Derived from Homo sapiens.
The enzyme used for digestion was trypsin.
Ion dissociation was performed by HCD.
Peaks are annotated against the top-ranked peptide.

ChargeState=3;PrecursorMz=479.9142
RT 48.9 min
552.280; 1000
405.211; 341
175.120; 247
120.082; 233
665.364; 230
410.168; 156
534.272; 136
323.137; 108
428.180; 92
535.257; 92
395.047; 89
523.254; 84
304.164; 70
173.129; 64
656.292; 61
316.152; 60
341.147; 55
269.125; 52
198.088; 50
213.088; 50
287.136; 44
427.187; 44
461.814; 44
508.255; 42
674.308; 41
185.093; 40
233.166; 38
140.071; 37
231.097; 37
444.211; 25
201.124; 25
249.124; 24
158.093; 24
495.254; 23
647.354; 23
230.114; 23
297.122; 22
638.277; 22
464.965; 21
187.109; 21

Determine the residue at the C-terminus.
R, that is, arginine.

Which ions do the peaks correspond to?
175.120: y1 +R; 304.164: y2 +E; 405.211: y3 +T; 552.280: y4 +F; 665.364: y5 +I; 231.097: b2 +ET; 674.308: b6; 158.093: y1-NH3; 287.136: y2-NH3; 534.272: y4-H2O; 535.257: y4-NH3; 647.354: y5-H2O; 213.088: b2-H2O; 341.147: b3-H2O; 428.180: b4-H2O; 656.292: b6-H2O; 173.129: int SL-CO; 201.124: int SL; 230.114: int TQ; 249.124: int FT; 316.152: int SLD; 444.211: int QSLD; 120.082: imm(F)

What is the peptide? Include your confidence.
ETQSLDVIFTER
Match confidence: 0.99
Not ruled out: none close